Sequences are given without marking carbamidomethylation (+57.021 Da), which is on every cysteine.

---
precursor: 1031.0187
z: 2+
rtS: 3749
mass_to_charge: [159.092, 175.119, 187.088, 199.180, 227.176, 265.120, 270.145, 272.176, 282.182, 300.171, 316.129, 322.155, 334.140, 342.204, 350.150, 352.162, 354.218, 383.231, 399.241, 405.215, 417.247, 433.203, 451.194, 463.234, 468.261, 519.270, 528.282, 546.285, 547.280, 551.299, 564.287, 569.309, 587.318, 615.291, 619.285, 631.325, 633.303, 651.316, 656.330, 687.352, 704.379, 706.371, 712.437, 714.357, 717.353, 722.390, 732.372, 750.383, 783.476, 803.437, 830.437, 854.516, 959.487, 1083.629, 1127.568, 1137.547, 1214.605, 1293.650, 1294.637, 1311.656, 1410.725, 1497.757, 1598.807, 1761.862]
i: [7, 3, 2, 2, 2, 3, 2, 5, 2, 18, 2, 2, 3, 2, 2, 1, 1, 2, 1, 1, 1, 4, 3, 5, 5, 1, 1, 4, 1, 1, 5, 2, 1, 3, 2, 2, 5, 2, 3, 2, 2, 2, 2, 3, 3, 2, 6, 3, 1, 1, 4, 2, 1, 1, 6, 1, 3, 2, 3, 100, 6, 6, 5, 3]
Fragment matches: y1 +R at 175.119, y3 +IE at 417.247, y4 +E at 546.285, y6 +GN at 717.353, y7 +L at 830.437, y8 +E at 959.487, y10 +PA at 1127.568, y11 +S at 1214.605, y12 +P at 1311.656, y12^2 at 656.330, y13 +V at 1410.725, y14 +S at 1497.757, y15 +T at 1598.807, y16 +Y at 1761.862, b2 +LW at 300.171, b3 +Y at 463.234, b4 +T at 564.287, b5 +S at 651.316, b6 +V at 750.383, y3-18 at 399.241, y4-18 at 528.282, y12-18 at 1293.650, y12-17 at 1294.637, b5-18 at 633.303, b6-18 at 732.372, a2 at 272.176, a6 at 722.390, YT internal at 265.120, WY-28 internal at 322.155, WY internal at 350.150, WYT internal at 451.194, W immonium at 159.092, y4 13C at 547.280
ID: LWYTSVPSPAELGNEIER
Chance of being right: 0.99
Alternatives: none found
Modified residues: none
Elemental formula: C93H141N23O30
Calculated monoisotopic mass: 2060.0215 Da
Precursor mass error: +0.7 ppm
Bond coverage: 13 of 17
Protein match: GNAT family N-acetyltransferase (GPY51_09185, A0A6L9JIH2)
Protein positions: 41-58
Measured neutral mass: 2060.023 Da
Order taken from the database: L1-W2, P9-A10, G13-N14, I16-E17

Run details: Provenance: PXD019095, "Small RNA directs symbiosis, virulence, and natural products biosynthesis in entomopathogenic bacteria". Taxon: Photorhabdus laumondii. The study examines how the Hfq-dependent small RNA ArcZ controls specialized metabolite production in entomopathogenic bacteria by base-pairing with the mRNA of the repressor HexA. Label-free proteomics of bacterial cell pellets was used alongside transcriptomics to describe the regulon. Enzymatic digestion was performed using trypsin. Tandem mass spectra were obtained on Q Exactive.